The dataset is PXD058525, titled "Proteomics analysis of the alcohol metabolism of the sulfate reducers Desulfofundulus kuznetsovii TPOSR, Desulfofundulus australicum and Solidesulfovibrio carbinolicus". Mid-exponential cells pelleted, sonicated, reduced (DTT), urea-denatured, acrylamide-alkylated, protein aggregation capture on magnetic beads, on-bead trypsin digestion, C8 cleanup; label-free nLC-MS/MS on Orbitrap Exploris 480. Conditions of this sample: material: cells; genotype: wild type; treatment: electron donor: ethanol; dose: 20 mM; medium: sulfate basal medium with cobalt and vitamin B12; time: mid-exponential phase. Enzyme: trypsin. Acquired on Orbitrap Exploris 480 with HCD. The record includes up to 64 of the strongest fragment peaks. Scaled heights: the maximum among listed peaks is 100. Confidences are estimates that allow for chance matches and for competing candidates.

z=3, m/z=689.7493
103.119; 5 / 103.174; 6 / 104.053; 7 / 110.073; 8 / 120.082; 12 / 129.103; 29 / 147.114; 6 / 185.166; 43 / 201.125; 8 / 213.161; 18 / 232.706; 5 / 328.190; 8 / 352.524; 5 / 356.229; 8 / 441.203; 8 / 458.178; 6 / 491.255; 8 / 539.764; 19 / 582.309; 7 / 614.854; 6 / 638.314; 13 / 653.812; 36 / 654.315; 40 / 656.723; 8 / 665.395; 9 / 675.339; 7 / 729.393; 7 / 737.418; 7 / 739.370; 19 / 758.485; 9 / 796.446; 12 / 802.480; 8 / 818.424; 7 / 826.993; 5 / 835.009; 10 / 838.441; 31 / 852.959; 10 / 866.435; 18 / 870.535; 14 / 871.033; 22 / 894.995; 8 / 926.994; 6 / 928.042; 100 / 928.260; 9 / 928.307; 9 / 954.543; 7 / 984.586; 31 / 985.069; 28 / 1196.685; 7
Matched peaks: 147.114 [y1 +K] | 758.485 [y6] | 835.009 [y14^2+] | 870.535 [y15^2+ +A] | 928.042 [y16^2+ +D] | 984.586 [y17^2+ +L] | 656.723 [y17^3+] | 213.161 [b2 +VL] | 328.190 [b3 +D] | 954.543 [b9] | 1196.685 [b11 +LE] | 129.103 [y1-H2O] | 185.166 [a2] | 871.033 [y15^2+ isotope]
Peptide: VLDASLRAQLEILKEQIK, 0.90
Formula: C92H163N25O28 | Explained intensity: 43% | Bonds covered: 8 of 17 | Precursor neutral mass: 2066.226 Da | Order taken from the database: S5-Q9, L10-E11, L13-I17